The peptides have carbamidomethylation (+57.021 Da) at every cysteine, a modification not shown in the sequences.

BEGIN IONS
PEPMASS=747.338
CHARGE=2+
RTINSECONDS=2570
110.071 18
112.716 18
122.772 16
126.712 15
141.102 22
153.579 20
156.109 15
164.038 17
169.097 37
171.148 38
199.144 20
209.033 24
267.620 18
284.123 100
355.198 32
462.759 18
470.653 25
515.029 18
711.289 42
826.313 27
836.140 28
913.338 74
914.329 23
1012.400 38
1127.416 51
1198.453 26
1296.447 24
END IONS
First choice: VVPADVSDMSSCAR (90%)
Modified residues: only the fixed ones; Chemical formula: C59H100N18O23S2; Share of listed intensity explained: 52%; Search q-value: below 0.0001; Source protein: Putative Adenosylhomocysteine nucleosidase (NITMOv2_0720, A0A0K2G857); Taxon: Nitrospira moscoviensis; Precursor neutral mass: 1492.661 Da; Order taken from the database: M9-R14
Fragment assignments: a2 (171.148), b2 (199.144), int. PAD (284.123), y6 (711.289), y7 (826.313), y8 (913.338), y9 (1012.400), y10 (1127.416), y11 (1198.453)

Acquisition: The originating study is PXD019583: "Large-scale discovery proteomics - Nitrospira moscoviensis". The sample is from Nitrospira moscoviensis. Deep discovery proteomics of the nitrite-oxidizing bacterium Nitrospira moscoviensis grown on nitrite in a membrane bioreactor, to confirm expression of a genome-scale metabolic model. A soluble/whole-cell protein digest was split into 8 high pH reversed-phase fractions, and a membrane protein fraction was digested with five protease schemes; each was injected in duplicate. Sample conditions: run type: fraction series; strain: M-1; genome: NZ_CP011801.1; material: cells; medium: NOB mineral salts medium with nitrite; setting: membrane bioreactor, steady state; extract: soluble protein fraction, high pH reversed-phase fractionated; fraction: high pH fraction 8. The digesting enzyme was trypsin. Spectra were acquired on Q Exactive.